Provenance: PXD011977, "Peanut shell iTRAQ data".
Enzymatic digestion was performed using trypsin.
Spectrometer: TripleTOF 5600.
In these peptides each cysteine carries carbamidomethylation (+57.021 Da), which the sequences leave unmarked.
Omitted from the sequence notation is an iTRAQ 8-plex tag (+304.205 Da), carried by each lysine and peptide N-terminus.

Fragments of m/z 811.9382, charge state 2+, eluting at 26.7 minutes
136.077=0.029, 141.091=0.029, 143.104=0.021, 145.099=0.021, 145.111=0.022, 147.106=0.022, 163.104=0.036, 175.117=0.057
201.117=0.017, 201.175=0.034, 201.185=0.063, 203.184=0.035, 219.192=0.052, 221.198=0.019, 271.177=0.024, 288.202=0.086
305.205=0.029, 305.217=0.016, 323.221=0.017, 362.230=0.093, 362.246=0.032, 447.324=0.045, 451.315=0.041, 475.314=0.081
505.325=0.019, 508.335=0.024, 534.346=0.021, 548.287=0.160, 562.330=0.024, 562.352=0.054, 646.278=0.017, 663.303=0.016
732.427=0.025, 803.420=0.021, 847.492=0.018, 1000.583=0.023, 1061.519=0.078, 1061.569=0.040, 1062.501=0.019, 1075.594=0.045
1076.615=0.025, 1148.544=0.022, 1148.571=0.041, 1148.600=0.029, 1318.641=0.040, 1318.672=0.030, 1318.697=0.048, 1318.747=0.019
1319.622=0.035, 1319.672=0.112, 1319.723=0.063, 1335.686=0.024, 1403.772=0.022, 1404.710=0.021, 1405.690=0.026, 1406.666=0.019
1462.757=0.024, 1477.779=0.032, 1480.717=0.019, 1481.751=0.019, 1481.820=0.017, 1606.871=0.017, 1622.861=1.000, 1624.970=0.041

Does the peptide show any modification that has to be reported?
No reportable modification.

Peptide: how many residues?
The peptide has 12 residues.

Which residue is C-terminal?
It is arginine (R).

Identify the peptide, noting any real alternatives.
GLSPSTLDMELR
Assignment confidence: very strong
Alternative assignments: nothing close

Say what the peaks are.
175.117 [y1] | 288.202 [y2] | 548.287 [y4] | 663.303 [y5] | 1061.519 [y9] | 1148.571 [y10] | 362.230 [b1] | 475.314 [b2] | 562.352 [b3] | 847.492 [b6] | 1075.594 [b8] | 1335.686 [b10] | 271.177 [y2-17] | 646.278 [y5-17] | 447.324 [a2] | 534.346 [a3] | 803.420 [parent-17^2] | 1622.861 [parent]

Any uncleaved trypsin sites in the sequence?
The peptide contains none.

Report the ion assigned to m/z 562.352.
Peak at m/z 562.352, assigned b3: the first 3 residues (GLS), charge 1+.

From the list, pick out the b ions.
b1, b2, b3, b6, b8 and b10.

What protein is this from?
Uncharacterized protein (Ahy_A01g004771, A0A445EX65), residues 798 to 809 (not unique: other genes encoding it, 3).